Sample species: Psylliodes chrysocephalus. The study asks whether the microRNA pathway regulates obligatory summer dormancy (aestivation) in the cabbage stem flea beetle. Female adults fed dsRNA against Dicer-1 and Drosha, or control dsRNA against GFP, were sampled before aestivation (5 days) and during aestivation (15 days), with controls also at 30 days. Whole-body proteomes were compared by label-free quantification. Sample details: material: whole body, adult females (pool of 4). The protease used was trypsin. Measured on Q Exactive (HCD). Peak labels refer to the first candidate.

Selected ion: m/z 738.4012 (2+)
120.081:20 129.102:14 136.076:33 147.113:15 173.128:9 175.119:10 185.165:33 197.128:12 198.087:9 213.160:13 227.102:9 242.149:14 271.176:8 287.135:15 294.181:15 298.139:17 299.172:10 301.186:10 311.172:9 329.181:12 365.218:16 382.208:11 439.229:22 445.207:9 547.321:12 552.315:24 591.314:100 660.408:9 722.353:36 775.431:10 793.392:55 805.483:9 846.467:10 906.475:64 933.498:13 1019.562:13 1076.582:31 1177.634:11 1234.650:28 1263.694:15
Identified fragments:
120.08	imm F
129.10	y1-H2O
147.11	y1
227.10	internal PE
242.15	b3
271.18	a4
294.18	y2
298.14	internal PEA
299.17	b4
329.18	internal IGTG
365.22	y3
382.21	b5-H2O
439.23	b6-H2O
445.21	internal PEAF
552.32	b7-H2O
591.31	y5
722.35	y6
793.39	y7
906.48	y8
1019.56	y9
1076.58	y10
1177.63	y11
1234.65	y12
Best hit: GAIGTGILAMPEAFK (99%)
Mods: none; Chemical formula: C67H110N16O19S; Calculated mass: 1474.7854 Da; Cleavages seen: 11 of 14; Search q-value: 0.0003; From protein: Amino acid transporter transmembrane domain-containing protein (PSYICH_LOCUS2572, A0A9P0G3U7); Residues: 57-71; Measured neutral mass: 1474.788 Da; Residues whose order the peaks leave open: G1-I3, P11-E12